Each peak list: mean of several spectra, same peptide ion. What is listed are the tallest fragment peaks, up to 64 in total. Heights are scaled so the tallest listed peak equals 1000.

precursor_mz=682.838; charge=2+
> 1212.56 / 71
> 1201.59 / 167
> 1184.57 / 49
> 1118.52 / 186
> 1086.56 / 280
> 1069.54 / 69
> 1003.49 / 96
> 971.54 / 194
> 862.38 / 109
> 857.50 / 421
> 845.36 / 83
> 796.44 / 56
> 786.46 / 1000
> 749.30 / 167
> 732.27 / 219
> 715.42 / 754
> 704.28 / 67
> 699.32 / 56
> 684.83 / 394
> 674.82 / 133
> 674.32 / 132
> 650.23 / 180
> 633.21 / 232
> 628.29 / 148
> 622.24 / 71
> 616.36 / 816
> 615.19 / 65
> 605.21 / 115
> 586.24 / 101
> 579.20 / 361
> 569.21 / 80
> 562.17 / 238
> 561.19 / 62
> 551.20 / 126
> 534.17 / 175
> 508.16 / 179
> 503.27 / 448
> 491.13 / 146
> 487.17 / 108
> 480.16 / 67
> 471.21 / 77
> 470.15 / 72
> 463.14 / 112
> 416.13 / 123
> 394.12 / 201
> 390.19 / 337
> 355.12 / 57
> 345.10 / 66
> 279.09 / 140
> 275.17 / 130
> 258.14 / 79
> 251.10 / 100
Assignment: YDDNAAVIIDQK
How sure: 0.99
Could also be: -
Chemical formula: C59H93N15O22
Theoretical neutral mass: 1363.6620 Da
Matched intensity: 79%
Cleavages seen: 10 of 11
Protein: Large ribosomal subunit protein uL14c (rpl14, P08529)
What each peak is:
- y2, 275.17
- y3, 390.19
- y4, 503.27
- y5, 616.36
- y6, 715.42
- y7, 786.46
- y8, 857.50
- y9, 971.54
- y10, 1086.56
- y11, 1201.59
- b2, 279.09
- b3, 394.12
- b4, 508.16
- b5, 579.20
- b6, 650.23
- b7, 749.30
- b8, 862.38
- y2-NH3, 258.14
- y10-NH3, 1069.54
- y11-NH3, 1184.57
- b4-NH3, 491.13
- b5-H2O, 561.19
- b5-NH3, 562.17
- b6-NH3, 633.21
- b7-NH3, 732.27
- b8-NH3, 845.36
- a2, 251.10
- a4, 480.16
- a5, 551.20
- a6, 622.24
- p-NH3²⁺, 674.32
- int. DDN, 345.10
- int. DDNA, 416.13
- p-NH3²⁺ isotope, 674.82

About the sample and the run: Taxonomy: Zea mays. Fragmentation type: CID.